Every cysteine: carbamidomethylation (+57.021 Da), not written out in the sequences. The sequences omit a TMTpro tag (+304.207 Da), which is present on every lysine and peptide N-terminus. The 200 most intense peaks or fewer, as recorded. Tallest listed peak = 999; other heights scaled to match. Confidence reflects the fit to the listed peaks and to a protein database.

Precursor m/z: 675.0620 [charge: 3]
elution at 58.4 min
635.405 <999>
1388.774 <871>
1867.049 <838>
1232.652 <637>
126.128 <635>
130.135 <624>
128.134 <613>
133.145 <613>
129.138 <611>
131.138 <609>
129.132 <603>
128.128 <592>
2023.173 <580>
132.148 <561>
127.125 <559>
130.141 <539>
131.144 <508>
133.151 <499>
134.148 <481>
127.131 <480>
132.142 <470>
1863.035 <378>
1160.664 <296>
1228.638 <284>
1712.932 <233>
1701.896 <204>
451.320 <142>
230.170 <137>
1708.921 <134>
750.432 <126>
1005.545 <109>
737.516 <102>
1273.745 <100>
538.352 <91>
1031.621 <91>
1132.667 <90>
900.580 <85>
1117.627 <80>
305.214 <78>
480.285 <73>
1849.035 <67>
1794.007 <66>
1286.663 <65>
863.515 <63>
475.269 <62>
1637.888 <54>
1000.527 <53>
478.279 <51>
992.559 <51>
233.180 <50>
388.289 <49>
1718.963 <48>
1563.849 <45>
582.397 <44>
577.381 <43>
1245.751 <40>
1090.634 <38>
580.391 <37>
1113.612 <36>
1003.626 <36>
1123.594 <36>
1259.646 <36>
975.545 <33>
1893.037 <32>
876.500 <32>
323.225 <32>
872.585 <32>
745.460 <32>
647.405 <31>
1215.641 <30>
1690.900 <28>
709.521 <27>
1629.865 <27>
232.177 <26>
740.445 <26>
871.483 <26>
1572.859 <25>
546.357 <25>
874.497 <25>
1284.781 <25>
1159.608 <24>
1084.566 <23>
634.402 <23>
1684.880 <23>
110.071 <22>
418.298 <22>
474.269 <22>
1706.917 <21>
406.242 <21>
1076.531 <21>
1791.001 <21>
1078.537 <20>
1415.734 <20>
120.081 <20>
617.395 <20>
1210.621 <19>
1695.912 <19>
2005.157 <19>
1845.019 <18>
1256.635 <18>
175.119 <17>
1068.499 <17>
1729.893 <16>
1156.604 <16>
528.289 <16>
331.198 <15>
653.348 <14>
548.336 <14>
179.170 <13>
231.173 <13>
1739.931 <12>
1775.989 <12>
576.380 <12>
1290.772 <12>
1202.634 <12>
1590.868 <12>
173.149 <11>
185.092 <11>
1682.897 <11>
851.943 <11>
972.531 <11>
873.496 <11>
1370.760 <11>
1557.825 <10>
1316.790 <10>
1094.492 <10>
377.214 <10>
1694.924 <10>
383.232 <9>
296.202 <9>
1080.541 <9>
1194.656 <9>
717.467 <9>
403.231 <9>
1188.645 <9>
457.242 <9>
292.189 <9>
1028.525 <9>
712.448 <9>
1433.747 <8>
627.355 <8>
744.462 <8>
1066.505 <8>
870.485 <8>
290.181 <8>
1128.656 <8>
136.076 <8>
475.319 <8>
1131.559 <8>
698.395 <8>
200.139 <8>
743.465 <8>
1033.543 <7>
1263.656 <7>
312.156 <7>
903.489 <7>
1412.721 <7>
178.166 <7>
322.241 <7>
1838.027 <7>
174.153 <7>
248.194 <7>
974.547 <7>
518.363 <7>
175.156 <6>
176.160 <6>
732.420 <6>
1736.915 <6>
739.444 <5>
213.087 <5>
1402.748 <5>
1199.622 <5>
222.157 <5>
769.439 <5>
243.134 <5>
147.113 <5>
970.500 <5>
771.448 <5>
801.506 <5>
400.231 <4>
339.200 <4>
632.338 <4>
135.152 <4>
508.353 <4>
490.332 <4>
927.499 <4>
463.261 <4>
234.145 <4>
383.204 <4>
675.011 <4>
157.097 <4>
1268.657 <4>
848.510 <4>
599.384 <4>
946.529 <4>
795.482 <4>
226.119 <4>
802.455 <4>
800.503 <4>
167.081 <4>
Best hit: KYMELDPSK (prob. 99%)
PTMs: only the fixed ones; Molecular formula: C73[13C]21H154N14[15N]6O25S; Source protein: RAS protein activator like 1 (Rasal1, D3ZHY9); Observed mass: 2022.164 Da; Stretches of unproven order: none
Assignments: y3 at 635.405, b6 at 1388.774, reporter ion at 126.128, reporter ion at 130.135, reporter ion at 128.134, reporter ion at 133.145, reporter ion at 129.138, reporter ion at 131.138, reporter ion at 129.132, reporter ion at 128.128, precursor at 2023.173, reporter ion at 132.148, reporter ion at 127.125, reporter ion at 130.141, reporter ion at 131.144, reporter ion at 133.151, reporter ion at 134.148, reporter ion at 127.131, reporter ion at 132.142, b4 at 1160.664, y1 at 451.320, y4 at 750.432, b1 at 737.516, b5 at 1273.745, y2 at 538.352, b3 at 1031.621, a4 at 1132.667, b2 at 900.580, cleaved tag at 305.214, y8 at 1286.663, y5 at 863.515, y6 at 992.559, a5 at 1245.751, a3 at 1003.626, y7 at 1123.594, a2 at 872.585, a1 at 709.521, b8 at 1572.859, y3-H2O at 617.395, b6-H2O at 1370.760, imm. Y at 136.076, y6-H2O at 974.547, y4-H2O at 732.420, reporter ion at 135.152, y8-H2O at 1268.657

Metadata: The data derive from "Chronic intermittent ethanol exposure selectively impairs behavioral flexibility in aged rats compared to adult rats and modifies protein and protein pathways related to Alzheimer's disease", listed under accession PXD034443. Material from Rattus norvegicus was analysed. Recorded for this sample: material: hippocampus; time: young adult (8 weeks old at start); tmt mix: ethanol gavage and water gavage rats; fraction: 10. Digestion enzyme: trypsin. The instrument was Q Exactive HF.